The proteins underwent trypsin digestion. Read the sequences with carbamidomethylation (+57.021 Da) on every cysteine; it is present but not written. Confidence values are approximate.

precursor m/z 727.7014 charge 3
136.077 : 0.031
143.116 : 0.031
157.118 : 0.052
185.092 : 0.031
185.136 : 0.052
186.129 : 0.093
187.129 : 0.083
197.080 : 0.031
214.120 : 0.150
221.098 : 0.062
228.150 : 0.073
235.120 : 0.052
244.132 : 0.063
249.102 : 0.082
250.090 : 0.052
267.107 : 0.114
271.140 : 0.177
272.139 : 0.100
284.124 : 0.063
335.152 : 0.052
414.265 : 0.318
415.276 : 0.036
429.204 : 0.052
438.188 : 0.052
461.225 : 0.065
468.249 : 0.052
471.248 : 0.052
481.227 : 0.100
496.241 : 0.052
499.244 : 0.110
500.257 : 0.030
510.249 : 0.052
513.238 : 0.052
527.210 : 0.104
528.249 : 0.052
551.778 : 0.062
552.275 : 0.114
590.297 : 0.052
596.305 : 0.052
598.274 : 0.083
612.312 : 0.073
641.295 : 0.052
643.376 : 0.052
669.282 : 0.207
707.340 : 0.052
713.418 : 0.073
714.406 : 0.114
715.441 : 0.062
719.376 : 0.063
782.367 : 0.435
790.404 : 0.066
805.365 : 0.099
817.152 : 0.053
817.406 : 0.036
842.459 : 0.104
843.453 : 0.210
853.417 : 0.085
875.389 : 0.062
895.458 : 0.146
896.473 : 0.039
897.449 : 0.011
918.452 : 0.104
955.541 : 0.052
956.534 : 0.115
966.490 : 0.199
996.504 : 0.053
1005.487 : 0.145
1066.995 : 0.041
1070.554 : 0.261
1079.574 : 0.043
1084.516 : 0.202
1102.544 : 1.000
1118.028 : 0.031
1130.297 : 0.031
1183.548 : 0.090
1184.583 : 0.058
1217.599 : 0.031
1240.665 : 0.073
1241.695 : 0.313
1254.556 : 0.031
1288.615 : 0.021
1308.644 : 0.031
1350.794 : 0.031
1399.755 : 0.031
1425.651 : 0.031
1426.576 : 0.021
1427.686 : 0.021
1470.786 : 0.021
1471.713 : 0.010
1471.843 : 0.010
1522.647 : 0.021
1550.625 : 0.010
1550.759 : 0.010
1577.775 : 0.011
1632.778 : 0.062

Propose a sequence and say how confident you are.
AIPGEAGDAAILPSLSQEGQEK
Certainty: 99%

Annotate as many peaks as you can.
ion	m/z
y10	1102.544
b9	782.367
y10-H2O	1084.516
b11	966.490
y9	1005.487
int. PGEAGD	527.210
y8	918.452
y7	805.365
b10	853.417
int. PGE	284.124
y10^2	551.778
b5	468.249
b7	596.305
b12	1079.574
y13	1399.755
y14	1470.786

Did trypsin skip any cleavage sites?
No missed sites.

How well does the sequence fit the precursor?
The m/z calculates to 727.7060, so the error is -6.3 ppm.